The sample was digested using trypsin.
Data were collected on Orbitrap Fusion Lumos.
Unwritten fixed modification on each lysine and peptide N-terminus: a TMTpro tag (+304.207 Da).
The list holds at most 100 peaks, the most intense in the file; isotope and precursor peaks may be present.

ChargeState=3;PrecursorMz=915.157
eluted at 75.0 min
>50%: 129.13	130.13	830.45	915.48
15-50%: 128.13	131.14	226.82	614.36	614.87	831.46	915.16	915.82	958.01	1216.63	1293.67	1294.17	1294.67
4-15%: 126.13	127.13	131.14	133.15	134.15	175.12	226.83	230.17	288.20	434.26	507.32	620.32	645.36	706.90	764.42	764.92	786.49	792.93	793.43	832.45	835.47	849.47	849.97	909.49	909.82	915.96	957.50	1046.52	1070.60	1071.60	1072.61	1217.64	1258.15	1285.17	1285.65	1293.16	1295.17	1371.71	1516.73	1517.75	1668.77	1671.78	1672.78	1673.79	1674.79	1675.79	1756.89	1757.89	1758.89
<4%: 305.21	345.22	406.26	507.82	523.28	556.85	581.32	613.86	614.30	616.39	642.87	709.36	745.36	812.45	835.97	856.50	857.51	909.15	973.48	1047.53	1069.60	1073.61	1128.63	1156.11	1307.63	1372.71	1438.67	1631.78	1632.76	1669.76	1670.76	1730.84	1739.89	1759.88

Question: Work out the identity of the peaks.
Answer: 175.12 is y1 +R | 288.20 is y2 +I | 345.22 is y3 +G | 620.32 is y6 +GMS | 830.45 is y8 +PI | 1046.52 is y10 +TD | 1216.63 is y12 +GI | 1516.73 is y15 +GQD | 1631.78 is y16 +D | 1730.84 is y17 +V | 434.26 is b1 +E | 581.32 is b2 +F | 507.32 is b3++ +K | 556.85 is b4++ +V | 614.36 is b5++ +D | 642.87 is b6++ +G | 706.90 is b7++ +Q | 764.42 is b8++ +D | 792.93 is b9++ +G | 849.47 is b10++ +I | 957.50 is b12++ +TD | 1285.17 is b19++ | 812.45 is y8-H2O | 406.26 is a1 | 909.15 is precursor-H2O+++ | 915.16 is precursor+++ | 305.21 is whole tag | 126.13 is reporter ion | 127.13 is reporter ion | 128.13 is reporter ion | 129.13 is reporter ion | 130.13 is reporter ion | 131.14 is reporter ion | 131.14 is reporter ion | 133.15 is reporter ion | 134.15 is reporter ion | 507.82 is b3++ 13C | 614.87 is b5++ 13C | 764.92 is b8++ 13C | 793.43 is b9++ 13C | 831.46 is y8 13C | 832.45 is y8 13C2 | 849.97 is b10++ 13C | 909.49 is precursor-H2O+++ 13C | 909.82 is precursor-H2O+++ 13C2 | 958.01 is b12++ 13C | 1047.53 is y10 13C | 1217.64 is y12 13C

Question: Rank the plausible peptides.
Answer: EFKVDGQDGITDPIGMSGIR (confidence 99%)
Probably mixed in: SMWYTPDEVEIR (2+, m/z 915.46): 523.28 is b2 | 645.36 is y5 | 709.36 is b3 | 973.48 is b5 | 1307.63 is y10 | 1438.67 is y11